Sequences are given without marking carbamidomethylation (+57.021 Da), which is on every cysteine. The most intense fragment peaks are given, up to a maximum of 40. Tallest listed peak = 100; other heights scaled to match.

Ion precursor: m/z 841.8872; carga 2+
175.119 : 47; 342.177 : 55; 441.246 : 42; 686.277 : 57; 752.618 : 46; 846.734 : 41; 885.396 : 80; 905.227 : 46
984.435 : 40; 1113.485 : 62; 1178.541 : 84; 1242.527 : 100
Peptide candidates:
1. VGANVEEVAQGM(+15.99)GYDK [90%]
Modifications: oxidation on M12; Formula: C70H111N19O27S; Monoisotopic mass: 1681.7618 Da; Intensity explained: 51%; Bonds covered: 5 of 15; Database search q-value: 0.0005; From protein: UDP-glucose 6-dehydrogenase (nsd, O66443); Observed mass: 1681.760 Da; Order taken from the database: V1-N4, V8-Q10, G11-K16
Assigned peaks:
1242.527	y11
1113.485	y10
686.277	y6
342.177	b4
441.246	b5
984.435	y9

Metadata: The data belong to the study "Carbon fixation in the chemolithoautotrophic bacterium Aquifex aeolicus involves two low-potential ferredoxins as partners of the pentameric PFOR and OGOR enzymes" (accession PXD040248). The sample was prepared from Aquifex aeolicus. Sample conditions: strain: VF5; material: cells; medium: SME mineral medium with thiosulfate under H2/CO2; time: late exponential phase; extract: total protein extract (5% SDS), S-Trap digestion. The digestion used trypsin. MS2 spectra: HCD, acquired on Q Exactive.